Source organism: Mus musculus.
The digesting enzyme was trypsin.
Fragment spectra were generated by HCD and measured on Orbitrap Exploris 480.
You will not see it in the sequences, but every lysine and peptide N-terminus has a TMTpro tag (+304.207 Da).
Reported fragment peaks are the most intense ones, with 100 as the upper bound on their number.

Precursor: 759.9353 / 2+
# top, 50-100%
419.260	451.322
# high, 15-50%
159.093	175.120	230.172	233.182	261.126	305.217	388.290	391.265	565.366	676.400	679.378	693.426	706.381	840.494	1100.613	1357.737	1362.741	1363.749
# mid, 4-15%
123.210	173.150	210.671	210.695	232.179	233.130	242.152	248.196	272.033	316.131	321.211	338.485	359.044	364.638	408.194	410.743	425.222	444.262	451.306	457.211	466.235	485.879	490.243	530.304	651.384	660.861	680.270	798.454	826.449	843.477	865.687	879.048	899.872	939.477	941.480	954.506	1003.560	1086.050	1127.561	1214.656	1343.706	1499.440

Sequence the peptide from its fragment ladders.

The precursor appears at m/z 759.9353 with charge 2+; its neutral mass is 1517.856 Da.

The y ladder begins at 19.018 (water plus a proton) and is read from the C-terminus:
y1 451.322: +432.304 = K(+304.21)
y2 565.366: +114.044 = N
y3 693.426: +128.060 = Q
y4 840.494: +147.068 = F
y5 1003.560: +163.066 = Y
y6 1100.613: +97.053 = P
End of the y ladder to MH+: 418.25 = N with the terminal +304.21

b ions: N-terminus first, starting mass one proton (1.007):
b1 419.260: +418.253 = N with the terminal +304.21
b3 679.378: +260.118 = maybe L/I + M(+15.99), or P + Y; order not shown
b4 826.449: +147.071 = F
b5 954.506: +128.057 = Q
Gap between the last b ion and the whole peptide (MH+, less water): 546.35 = maybe K(+304.21) + N; order not shown

The matched sequence, NPYFQNK, has a theoretical mass of 1517.849 Da.

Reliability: 99%
Fragment matches: 451.322 y1, 565.366 y2, 693.426 y3, 840.494 y4, 1003.560 y5, 1100.613 y6, 419.260 b1, 679.378 b3, 826.449 b4, 954.506 b5, 676.400 y3-NH3, 391.265 a1, 651.384 a3, 798.454 a4, 233.130 int PY-CO, 261.126 int PY, 408.194 int PYF, 305.217 cleaved tag